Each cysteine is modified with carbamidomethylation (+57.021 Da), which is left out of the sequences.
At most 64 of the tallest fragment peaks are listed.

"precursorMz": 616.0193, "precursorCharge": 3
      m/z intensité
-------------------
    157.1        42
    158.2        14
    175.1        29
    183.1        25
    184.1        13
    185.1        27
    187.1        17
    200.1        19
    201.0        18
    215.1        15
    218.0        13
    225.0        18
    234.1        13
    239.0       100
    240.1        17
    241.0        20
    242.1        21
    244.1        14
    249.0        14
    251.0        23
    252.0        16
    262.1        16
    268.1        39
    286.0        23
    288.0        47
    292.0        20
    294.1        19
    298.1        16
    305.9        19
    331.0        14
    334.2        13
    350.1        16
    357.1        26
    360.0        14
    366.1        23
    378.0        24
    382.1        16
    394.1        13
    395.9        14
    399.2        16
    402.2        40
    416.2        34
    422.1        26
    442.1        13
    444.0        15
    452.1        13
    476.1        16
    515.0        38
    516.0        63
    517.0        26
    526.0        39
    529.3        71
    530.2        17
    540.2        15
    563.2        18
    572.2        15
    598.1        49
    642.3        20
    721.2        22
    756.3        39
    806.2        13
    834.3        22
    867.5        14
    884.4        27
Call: ALEVHNGLQQNILQIR [99%]
Chemical formula: C80H136N26O24 | Calculated monoisotopic mass: 1845.0221 Da | Mass error: +7.6 ppm | Cleavages seen: 10 of 15 | Neutral mass: 1845.036 Da | Residues the ladder does not order: A1-L2, E3-G7
Annotation: 175.1 y1, 288.0 y2, 416.2 y3, 529.3 y4, 642.3 y5, 756.3 y6, 884.4 y7, 563.2 y9^2, 185.1 b2, 721.2 b7, 834.3 b8, 286.0 a3, 157.1 a2 or y1-18, 530.2 y4 isotope

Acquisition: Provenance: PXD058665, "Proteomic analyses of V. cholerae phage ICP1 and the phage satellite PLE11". Species in the dataset: Vibrio cholerae O1 biovar El Tor str. N16961 and Vibrio phage ICP1_2006_E. The study asks whether the phage satellite PLE11 builds hybrid tails from its own and ICP1 phage tail proteins. Purified virions from ICP1 infection of PLE-negative Vibrio cholerae (ICP1 virions) and of PLE11-positive V. cholerae (PLE11 virions) were analysed by gel-based proteomics to find their structural protein composition. Sample details: strain: ICP1_2006_Dha_E deltaCRISPR deltacas2-3; material: purified ICP1 virions; genotype: PLE-negative host; treatment: infection with ICP1_2006_Dha_E deltaCRISPR deltacas2-3 at MOI 2.5. The peptides result from digestion with trypsin. Fragmentation was carried out by HCD, with Orbitrap Fusion Lumos as the instrument. Fragments were measured at unit resolution, so match them within 0.5 m/z.